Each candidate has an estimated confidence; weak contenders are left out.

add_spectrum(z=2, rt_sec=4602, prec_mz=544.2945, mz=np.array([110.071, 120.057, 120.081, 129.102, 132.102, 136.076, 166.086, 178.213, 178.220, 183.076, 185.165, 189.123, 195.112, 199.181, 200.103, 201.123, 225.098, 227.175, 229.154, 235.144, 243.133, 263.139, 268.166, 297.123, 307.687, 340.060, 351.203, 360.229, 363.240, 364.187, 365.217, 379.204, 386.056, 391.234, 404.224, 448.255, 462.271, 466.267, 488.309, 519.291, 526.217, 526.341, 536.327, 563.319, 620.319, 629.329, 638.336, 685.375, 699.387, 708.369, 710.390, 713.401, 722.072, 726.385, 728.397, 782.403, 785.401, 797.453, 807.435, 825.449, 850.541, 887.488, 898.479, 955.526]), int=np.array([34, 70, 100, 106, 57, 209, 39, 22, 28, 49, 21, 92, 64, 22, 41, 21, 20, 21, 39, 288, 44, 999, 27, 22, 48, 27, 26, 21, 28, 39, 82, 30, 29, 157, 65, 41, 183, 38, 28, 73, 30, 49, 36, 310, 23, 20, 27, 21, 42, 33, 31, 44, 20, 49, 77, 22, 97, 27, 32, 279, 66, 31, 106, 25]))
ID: YVPPPVATPF (0.95)
Mods: none; Theoretical neutral mass: 1086.5750 Da; Error: -0.5 ppm; Matched intensity: 62%; Source protein: Zyxin (ZYX, Q15942); Neutral mass: 1086.574 Da; Stretches of unproven order: Y1-V2, P4-A7
Peak labels: 166.086 (y1); 364.187 (y3); 728.397 (y7); 263.139 (b2); 825.449 (b8); 710.390 (y7-H2O); 807.435 (b8-H2O); 235.144 (a2); 797.453 (a8); 195.112 (int(PP)); 268.166 (int(PVA)); 365.217 (int(PPVA)); 391.234 (int(VPPP)); 462.271 (int(PPPVA)); 466.267 (int(PPVAT)); 563.319 (int(PPPVAT)); 120.081 (imm(F)); 136.076 (imm(Y))

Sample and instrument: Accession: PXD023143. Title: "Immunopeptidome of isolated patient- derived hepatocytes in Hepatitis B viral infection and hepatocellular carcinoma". Source species: Homo sapiens. Sample conditions: extract: HLA-I bound peptides (immunoprecipitation). Peptides analyzed as is, no protease digest. The mass spectrometer used was Orbitrap Fusion Lumos, with HCD as the fragmentation method.